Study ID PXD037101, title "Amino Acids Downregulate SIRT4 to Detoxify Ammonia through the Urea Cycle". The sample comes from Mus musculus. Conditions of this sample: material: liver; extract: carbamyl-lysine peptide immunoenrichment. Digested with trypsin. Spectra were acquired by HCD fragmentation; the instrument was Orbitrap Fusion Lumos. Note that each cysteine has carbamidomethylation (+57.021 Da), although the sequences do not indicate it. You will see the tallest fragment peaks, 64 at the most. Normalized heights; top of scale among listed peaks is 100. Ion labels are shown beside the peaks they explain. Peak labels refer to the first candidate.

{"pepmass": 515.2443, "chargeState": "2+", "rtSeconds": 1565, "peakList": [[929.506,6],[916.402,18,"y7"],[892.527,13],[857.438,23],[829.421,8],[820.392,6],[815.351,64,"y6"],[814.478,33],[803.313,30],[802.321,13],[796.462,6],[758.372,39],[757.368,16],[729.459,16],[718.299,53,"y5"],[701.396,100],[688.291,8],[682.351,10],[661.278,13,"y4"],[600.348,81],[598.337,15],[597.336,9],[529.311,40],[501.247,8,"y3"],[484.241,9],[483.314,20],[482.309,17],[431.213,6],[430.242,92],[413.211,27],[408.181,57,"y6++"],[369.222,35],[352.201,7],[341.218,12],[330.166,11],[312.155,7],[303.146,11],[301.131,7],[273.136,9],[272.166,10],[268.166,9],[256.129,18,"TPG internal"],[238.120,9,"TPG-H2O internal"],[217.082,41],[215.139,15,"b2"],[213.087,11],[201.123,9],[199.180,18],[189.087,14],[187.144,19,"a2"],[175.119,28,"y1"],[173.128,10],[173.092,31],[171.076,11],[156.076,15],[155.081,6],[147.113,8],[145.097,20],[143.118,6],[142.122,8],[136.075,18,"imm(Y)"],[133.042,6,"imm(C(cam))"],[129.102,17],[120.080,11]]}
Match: LTPGCYYR
Conf.: 99%
Molecular formula: C46H68N12O13S
Share of listed intensity explained: 24%
Backbone bonds with an ion: 6 of 7
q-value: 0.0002
Protein: Fibronectin type-III domain-containing protein 3A (Fndc3a, Q8BX90)
Observed mass: 1028.474 Da
Another precursor seems to contribute: TDLTAVPASR, 2+, precursor 515.78. Ions: b2 (217.08); b3 (330.17); y4 (430.24); b4 (431.21); y5 (529.31); y6 (600.35); y7 (701.40); y8 (814.48); y9 (929.51)